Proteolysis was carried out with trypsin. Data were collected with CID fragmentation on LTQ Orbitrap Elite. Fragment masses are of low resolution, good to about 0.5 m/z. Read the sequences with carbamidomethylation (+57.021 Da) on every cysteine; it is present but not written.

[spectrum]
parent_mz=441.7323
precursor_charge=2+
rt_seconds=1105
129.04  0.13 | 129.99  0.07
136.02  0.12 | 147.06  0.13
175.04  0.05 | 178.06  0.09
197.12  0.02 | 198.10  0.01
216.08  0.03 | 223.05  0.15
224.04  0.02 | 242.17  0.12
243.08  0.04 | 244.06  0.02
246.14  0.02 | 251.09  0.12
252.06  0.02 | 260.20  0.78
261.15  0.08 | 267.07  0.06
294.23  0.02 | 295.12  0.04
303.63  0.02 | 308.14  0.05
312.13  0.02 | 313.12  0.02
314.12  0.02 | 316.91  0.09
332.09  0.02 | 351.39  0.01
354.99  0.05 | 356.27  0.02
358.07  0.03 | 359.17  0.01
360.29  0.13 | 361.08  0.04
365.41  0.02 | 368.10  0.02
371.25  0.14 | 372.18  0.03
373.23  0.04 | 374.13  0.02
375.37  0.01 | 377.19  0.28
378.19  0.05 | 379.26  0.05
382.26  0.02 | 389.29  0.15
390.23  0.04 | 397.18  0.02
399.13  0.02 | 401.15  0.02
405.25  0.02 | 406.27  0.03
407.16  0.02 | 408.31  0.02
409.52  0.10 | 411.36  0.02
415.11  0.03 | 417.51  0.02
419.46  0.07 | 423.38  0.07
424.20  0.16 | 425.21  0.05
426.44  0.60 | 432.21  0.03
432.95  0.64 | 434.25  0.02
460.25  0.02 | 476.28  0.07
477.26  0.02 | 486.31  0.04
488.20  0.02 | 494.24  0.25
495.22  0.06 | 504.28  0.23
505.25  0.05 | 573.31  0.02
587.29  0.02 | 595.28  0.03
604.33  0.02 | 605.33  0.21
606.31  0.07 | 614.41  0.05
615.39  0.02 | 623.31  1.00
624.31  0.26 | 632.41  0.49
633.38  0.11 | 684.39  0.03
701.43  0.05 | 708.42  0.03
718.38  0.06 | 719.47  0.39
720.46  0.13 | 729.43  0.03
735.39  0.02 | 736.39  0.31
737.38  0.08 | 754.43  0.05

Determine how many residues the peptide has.
7 residues in total.

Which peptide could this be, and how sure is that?
YSKDEIK
Match confidence: 99%

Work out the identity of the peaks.
147.06: y1, 260.20: y2, 389.29: y3, 504.28: y4, 632.41: y5, 316.91: y5^2+, 719.47: y6, 251.09: b2, 379.26: b3, 494.24: b4, 623.31: b5, 736.39: b6, 129.04: y1-H2O, 242.17: y2-H2O, 371.25: y3-H2O, 486.31: y4-H2O, 614.41: y5-H2O, 701.43: y6-H2O, 476.28: b4-H2O, 605.33: b5-H2O, 718.38: b6-H2O, 223.05: a2, 708.42: a6, 432.95: prec-H2O^2+, 390.23: y3 isotope, 495.22: b4 isotope, 505.25: y4 isotope, 624.31: b5 isotope, 633.38: y5 isotope, 720.46: y6 isotope, 737.38: b6 isotope